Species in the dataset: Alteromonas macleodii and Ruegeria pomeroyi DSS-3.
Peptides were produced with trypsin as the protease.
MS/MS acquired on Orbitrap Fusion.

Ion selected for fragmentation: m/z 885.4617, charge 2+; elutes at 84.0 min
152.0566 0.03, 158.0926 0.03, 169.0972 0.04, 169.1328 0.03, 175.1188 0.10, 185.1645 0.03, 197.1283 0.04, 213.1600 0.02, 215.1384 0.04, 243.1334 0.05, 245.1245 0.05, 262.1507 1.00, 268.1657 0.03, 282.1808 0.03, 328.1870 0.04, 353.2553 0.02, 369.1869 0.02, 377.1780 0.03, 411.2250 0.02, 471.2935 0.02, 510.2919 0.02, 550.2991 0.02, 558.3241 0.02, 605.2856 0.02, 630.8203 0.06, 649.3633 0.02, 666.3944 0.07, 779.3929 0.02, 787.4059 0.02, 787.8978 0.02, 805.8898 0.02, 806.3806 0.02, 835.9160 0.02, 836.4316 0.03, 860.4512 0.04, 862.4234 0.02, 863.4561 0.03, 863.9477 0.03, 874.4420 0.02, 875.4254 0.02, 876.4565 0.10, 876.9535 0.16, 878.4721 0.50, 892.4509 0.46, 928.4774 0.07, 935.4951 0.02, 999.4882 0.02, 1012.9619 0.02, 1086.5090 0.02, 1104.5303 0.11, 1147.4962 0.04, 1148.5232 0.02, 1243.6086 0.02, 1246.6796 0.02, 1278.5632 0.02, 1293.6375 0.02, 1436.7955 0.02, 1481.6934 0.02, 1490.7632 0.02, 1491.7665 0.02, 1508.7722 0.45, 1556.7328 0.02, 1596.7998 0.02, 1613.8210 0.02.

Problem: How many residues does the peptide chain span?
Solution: The peptide is 16 residues long.

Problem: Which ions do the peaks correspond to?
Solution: [(175.1188, "y1"), (262.1507, "y2"), (377.1780, "y3"), (892.4509, "y8"), (1104.5303, "y10"), (630.8203, "y11^2"), (787.4059, "y14^2"), (197.1283, "b2"), (268.1657, "b3"), (510.2919, "b5"), (666.3944, "b6"), (878.4721, "b8"), (935.4951, "b9"), (1246.6796, "b12"), (1508.7722, "b14"), (158.0926, "y1-NH3"), (245.1245, "y2-NH3"), (874.4420, "y8-H2O"), (875.4254, "y8-NH3"), (1243.6086, "y11-NH3"), (649.3633, "b6-NH3"), (1490.7632, "b14-H2O"), (169.1328, "a2"), (876.4565, "p-H2O^2"), (876.9535, "p-NH3^2"), (169.0972, "internal-PA"), (215.1384, "internal-TL"), (282.1808, "internal-PAL"), (369.1869, "internal-RPD"), (411.2250, "internal-PALE"), (1491.7665, "b14-H2O iso1")]

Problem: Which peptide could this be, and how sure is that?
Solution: VPALERPDGPTLFDSR (99%)
Apparently also in the isolation window: LEENFGDEIEGSSGQHPGTDSPGVAK, 3+, precursor 886.40. Ions: b2 243.1334, y5 471.2935, y6 558.3241, y10 928.4774, y16 1481.6934